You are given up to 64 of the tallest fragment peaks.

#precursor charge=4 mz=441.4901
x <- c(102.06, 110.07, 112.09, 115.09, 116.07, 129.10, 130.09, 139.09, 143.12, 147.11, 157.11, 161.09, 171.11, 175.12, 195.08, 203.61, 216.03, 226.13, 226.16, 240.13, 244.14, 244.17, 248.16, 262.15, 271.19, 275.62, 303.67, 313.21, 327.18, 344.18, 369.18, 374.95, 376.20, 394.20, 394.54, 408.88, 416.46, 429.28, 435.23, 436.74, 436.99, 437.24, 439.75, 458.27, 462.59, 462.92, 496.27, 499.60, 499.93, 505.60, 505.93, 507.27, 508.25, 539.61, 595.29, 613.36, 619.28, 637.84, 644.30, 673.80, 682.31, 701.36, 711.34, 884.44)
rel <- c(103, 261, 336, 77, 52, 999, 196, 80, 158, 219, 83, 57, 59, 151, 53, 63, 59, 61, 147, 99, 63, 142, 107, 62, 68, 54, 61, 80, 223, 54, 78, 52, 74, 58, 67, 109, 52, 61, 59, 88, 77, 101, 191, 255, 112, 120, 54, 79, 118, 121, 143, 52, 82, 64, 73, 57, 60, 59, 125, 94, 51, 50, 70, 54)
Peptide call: no confident match
Measured neutral mass: 1761.931 Da

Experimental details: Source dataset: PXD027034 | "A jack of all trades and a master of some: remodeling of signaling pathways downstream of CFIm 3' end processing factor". Species of origin: Homo sapiens. Conditions of this sample: material: cultured cells (cell line). Instrument used: Q Exactive HF.